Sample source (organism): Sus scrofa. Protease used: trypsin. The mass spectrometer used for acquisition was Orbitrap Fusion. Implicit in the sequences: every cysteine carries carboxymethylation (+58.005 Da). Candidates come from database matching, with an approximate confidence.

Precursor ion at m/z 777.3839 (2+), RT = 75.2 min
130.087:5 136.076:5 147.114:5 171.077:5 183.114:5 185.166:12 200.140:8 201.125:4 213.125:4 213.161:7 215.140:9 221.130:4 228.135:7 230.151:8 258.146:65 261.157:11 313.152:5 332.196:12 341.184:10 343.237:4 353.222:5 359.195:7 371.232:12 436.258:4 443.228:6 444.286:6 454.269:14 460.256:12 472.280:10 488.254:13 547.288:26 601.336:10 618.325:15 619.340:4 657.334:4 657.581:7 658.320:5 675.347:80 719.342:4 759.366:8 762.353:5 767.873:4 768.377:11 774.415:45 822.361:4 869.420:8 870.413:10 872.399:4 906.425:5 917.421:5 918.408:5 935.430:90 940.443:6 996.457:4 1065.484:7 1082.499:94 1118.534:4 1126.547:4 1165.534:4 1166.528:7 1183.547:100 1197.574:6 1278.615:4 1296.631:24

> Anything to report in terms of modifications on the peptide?
No.

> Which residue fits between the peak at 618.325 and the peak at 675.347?
The distance between the peaks is 57.022, which fits the residue mass of glycine (G), 57.021.

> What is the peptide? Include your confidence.
- SGILTFCVGASQANK, 99%

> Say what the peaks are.
* 1183.547 = y11
* 1082.499 = y10
* 935.430 = y9
* 675.347 = y7
* 258.146 = b3
* 774.415 = y8
* 547.288 = y5
* 1296.631 = y12
* 618.325 = y6
* 454.269 = b5-H2O
* 332.196 = y3
* 460.256 = y4
* 371.232 = b4
* 261.157 = y2
* 768.377 = p-H2O^2+
* 472.280 = b5
* 601.336 = b6-H2O
* 215.140 = int. LT
* 230.151 = a3
* 1166.528 = y11-NH3
* 228.135 = int. VGA
* 443.228 = y4-NH3
* 444.286 = a5
* 918.408 = y9-NH3
* 147.114 = y1
* 762.353 = b7-H2O
* 658.320 = y7-NH3
* 353.222 = b4-H2O
* 917.421 = y9-H2O
* 130.087 = y1-NH3
* 1165.534 = y11-H2O
* 1278.615 = y12-H2O
* 343.237 = a4
* 657.334 = y7-H2O

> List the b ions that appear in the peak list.
b3, b4 and b5.